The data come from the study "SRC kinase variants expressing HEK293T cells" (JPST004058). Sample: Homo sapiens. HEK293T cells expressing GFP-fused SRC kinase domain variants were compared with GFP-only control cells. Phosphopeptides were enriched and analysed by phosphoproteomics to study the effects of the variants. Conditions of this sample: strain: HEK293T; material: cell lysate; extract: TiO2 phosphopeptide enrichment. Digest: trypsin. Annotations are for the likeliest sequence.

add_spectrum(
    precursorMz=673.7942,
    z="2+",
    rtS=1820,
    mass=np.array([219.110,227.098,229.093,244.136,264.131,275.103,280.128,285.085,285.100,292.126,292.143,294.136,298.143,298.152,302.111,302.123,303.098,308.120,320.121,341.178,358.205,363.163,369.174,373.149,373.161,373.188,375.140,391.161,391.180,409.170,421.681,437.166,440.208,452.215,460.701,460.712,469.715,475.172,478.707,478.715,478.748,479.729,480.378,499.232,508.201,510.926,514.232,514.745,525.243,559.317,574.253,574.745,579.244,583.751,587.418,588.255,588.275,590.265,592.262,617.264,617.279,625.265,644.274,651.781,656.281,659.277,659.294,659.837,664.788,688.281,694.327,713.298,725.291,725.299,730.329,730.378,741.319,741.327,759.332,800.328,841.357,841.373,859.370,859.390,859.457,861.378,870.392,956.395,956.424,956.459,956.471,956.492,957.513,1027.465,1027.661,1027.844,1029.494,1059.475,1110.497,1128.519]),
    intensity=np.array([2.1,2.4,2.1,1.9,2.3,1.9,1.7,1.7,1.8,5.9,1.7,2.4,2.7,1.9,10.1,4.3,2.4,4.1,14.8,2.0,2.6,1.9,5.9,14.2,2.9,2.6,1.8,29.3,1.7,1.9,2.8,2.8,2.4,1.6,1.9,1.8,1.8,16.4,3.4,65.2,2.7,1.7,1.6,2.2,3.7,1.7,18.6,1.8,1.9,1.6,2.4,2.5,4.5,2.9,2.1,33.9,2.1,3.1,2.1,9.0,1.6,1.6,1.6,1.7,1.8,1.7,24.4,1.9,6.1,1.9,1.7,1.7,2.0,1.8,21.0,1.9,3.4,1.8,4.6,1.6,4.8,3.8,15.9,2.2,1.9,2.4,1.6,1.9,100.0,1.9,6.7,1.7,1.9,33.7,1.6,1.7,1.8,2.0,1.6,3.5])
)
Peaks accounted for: nothing assigned
Leading candidate: no peptide assigned